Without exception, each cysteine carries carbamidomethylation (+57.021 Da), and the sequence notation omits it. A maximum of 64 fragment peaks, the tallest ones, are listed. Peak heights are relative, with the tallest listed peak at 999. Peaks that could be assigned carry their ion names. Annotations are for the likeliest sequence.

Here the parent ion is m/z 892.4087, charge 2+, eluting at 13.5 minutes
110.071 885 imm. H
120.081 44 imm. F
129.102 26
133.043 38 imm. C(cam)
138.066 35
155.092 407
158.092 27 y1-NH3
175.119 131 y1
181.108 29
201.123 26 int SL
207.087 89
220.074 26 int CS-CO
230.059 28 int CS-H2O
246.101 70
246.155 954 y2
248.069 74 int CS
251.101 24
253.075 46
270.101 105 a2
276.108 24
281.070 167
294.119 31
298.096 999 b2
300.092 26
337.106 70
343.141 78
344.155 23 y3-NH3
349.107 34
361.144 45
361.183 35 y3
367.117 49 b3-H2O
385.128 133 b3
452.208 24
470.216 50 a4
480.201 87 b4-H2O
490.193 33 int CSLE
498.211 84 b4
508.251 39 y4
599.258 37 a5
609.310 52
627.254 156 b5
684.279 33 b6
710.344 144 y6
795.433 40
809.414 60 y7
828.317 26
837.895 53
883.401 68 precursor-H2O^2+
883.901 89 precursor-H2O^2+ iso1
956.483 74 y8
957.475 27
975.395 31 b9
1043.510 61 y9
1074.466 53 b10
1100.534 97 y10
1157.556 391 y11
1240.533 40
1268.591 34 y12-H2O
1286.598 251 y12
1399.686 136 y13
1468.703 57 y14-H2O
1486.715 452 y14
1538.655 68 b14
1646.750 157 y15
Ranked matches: {"HCSLEGGSFVTTFDAR": "secure"}
Molecular formula: C76H114N22O26S
Theoretical neutral mass: 1782.7995 Da
Error: +1.9 ppm
Intensity explained: 81%
Bonds covered: 14 of 15
Protein match: Mucin-6 (MUC6, Q6W4X9)
Location: 396-411
Taxon: Homo sapiens
Observed mass: 1782.803 Da
Order taken from the database: none

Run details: Derived from Homo sapiens. Experimental condition: material: seminal plasma. The experiment used HCD for fragmentation.